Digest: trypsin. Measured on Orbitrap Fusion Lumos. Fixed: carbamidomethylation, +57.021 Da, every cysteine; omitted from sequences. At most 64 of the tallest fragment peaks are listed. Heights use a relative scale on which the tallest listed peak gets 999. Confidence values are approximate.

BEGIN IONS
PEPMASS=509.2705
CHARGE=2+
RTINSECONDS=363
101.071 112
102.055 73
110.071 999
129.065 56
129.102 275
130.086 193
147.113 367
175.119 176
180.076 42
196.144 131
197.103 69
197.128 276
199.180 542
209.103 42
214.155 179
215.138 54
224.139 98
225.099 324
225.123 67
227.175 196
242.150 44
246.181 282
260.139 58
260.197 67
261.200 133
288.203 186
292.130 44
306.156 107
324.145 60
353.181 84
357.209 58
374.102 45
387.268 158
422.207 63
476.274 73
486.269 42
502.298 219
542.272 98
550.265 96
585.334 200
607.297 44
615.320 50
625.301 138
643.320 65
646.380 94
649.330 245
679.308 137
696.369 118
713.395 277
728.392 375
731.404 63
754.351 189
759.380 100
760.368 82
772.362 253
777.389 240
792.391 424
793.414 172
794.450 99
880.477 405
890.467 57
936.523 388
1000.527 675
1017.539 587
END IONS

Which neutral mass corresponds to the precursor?
1016.526 Da; that is (m/z − 1.00728) times 2.

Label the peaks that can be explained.
y1: 147.113
y2: 246.181
y4: 476.274
y6: 646.380
y8: 880.477
b2: 225.099
b5: 542.272
b6: 643.320
b7: 772.362
y1-H2O: 129.102
y1-NH3: 130.086
b7-H2O: 754.351
a2: 197.103
prec: 1017.539
int. SFG: 292.130
immonium E: 102.055
immonium H: 110.071

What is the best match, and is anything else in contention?
HSFGLTEVK [0.99]

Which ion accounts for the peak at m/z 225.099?
The peak at m/z 225.099 belongs to b2, i.e. the first 2 residues (HS), charge 1+.